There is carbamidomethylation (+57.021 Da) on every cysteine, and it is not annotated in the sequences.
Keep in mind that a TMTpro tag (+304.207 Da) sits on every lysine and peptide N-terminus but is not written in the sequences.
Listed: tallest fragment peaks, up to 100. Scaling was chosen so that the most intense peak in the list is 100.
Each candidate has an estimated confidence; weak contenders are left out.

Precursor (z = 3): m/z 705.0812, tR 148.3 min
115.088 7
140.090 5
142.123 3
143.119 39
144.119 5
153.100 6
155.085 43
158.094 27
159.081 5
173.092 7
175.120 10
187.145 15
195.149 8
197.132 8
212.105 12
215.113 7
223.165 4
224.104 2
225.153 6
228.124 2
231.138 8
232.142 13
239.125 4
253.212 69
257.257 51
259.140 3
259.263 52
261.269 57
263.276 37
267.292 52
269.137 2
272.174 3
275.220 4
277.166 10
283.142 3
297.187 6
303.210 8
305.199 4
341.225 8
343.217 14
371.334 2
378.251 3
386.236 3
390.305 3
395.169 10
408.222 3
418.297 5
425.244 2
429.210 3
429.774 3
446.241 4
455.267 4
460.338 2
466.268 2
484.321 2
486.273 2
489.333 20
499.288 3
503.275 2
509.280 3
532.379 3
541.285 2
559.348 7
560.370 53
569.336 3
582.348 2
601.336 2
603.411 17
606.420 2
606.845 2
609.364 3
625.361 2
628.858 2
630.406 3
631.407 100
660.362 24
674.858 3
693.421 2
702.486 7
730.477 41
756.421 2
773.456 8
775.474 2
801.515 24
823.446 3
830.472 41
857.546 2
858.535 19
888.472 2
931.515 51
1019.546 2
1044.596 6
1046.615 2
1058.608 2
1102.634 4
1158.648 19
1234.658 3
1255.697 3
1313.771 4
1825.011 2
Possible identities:
1. LAAAVAGPGGLTGLTLVDGR | very strong
Modified residues: only the fixed ones
Formula: C87[13C]7H162N24[15N]2O28
Calculated monoisotopic mass: 2112.2227 Da
Intensity explained: 43%
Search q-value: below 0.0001
Ion assignments: {"631.407": "b4", "560.370": "b3", "931.515": "y9", "730.477": "b5", "830.472": "y8", "158.094": "y1-17", "660.362": "y6", "801.515": "b6", "489.333": "b2", "858.535": "b7", "1158.648": "y12", "603.411": "a4", "232.142": "y2", "175.120": "y1", "773.456": "y7", "215.113": "y2-17", "702.486": "a5", "1044.596": "y10", "418.297": "b1", "446.241": "y4", "532.379": "a3", "390.305": "a1", "1255.697": "y13", "429.210": "y4-17", "283.142": "int(AGPG)", "466.268": "y9^2", "756.421": "y7-17"}

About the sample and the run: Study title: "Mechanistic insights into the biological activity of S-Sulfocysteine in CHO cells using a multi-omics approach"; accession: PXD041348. The sample was taken from Cricetulus griseus. Conditions of this sample: run type: fraction series; strain: CHO-K1 GS; material: cells; extract: tryptic peptides, high pH reversed-phase fraction; fraction: fraction 4. Digest: trypsin. Instrument used: timsTOF Pro.